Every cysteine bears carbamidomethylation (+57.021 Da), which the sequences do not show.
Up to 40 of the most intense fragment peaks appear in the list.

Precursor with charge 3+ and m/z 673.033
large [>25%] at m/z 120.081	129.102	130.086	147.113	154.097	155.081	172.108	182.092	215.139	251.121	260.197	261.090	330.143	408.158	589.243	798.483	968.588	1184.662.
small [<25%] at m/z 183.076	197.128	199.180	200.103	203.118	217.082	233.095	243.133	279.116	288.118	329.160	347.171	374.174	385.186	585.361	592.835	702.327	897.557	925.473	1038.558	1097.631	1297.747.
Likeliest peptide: QAFMEIISEAVGRPVEIK (prob. 0.99)
Modified residues: none; Share of listed intensity explained: 85%; Cleavages seen: 11 of 17; Protein's organism: Treponema denticola; Residues whose order the peaks leave open: Q1-A2, M4-I6, G12-R13, P14-E16
Fragment assignments: Imm-F (120.081), y1-H2O (129.102), y1-NH3 (130.086), y1 (147.113), a2 (172.108), b2-H2O (182.092), b2-NH3 (183.076), PV internal (197.128), b2 (200.103), EI-CO internal (215.139), SE internal (217.082), ME-CO internal (233.095), EI internal (243.133), FM-CO internal (251.121), y2 (260.197), ME internal (261.090), FM internal (279.116), SEA internal (288.118), b3-H2O (329.160), b3-NH3 (330.143), b3 (347.171), MEI internal (374.174), FME internal (408.158), y5 (585.361), b5-H2O (589.243), y11++ (592.835), b6-H2O (702.327), y7 (798.483), y8 (897.557), y9 (968.588), y10 (1097.631), y11 (1184.662), y12 (1297.747)

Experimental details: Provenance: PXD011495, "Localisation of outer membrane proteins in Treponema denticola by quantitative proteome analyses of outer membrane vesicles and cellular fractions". This one is from Treponema denticola ATCC 35405. Sample conditions: strain: ATCC 35405. Cleavage enzyme: trypsin. Analysis was carried out on Q Exactive.